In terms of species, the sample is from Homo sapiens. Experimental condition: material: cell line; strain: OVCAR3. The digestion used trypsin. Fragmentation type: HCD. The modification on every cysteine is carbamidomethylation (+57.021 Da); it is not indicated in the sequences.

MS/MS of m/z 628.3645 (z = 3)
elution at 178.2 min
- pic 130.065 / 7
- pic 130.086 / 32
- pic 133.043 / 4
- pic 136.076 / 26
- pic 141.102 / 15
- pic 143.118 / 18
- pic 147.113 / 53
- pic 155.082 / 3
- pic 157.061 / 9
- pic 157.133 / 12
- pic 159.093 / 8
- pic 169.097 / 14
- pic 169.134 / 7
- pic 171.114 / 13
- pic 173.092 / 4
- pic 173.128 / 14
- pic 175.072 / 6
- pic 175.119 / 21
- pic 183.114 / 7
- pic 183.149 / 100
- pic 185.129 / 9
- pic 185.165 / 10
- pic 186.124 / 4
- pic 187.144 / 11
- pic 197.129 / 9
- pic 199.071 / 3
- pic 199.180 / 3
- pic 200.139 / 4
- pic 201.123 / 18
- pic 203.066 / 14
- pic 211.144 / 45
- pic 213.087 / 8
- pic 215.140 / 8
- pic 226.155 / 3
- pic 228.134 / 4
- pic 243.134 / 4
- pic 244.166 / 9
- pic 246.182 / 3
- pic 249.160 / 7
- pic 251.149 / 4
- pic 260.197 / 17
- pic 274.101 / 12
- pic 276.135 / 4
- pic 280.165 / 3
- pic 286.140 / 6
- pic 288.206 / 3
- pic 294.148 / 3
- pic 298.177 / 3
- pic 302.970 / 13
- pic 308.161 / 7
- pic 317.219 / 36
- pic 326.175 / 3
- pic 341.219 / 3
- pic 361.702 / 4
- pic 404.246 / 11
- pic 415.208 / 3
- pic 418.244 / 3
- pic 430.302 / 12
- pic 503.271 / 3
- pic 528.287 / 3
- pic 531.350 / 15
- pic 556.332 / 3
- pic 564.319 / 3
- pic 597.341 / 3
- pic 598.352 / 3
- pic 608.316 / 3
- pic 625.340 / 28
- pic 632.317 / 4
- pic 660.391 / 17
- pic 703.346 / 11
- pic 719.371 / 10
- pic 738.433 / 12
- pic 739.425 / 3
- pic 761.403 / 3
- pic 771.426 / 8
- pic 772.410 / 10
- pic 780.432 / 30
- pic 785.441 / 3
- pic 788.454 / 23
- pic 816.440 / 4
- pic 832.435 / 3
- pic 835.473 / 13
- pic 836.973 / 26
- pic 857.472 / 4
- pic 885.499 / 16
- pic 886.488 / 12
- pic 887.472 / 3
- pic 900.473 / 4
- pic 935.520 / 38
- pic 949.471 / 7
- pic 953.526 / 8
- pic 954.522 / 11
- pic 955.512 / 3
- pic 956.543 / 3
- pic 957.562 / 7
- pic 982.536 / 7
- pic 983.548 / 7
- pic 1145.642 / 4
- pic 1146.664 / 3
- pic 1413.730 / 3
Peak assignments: 130.086 y1-NH3, 143.118 internal LG-CO, 147.113 y1, 171.114 internal LG, 173.128 internal LS-CO, 183.114 internal LS-H2O, 183.149 a2, 187.144 internal TL-CO, 197.129 internal TL-H2O, 201.123 internal LS, 211.144 b2, 215.140 internal TL, 260.197 y2, 276.135 internal FQ, 280.165 internal PLS-H2O, 298.177 internal PLS, 317.219 y3, 415.208 internal SGRN, 418.244 b8²⁺, 430.302 y4, 531.350 y5, 625.340 internal PLSGRN, 660.391 y6, 738.433 b7, 771.426 y7-NH3, 780.432 y14²⁺, 788.454 y7, 835.473 b8, 836.973 y15²⁺, 885.499 y16²⁺, 935.520 y8
Candidate peptides: {"IPLSGRNPLFQETLGLK": "99%"}
Elemental formula: C86H143N23O24; Calculated monoisotopic mass: 1882.0676 Da; Precursor mass error: +2.1 ppm; Explained intensity: 59%; Backbone bonds with an ion: 13 of 16; Protein's organism: Homo sapiens; Observed mass: 1882.072 Da; Order not shown by the fragments: S4-N7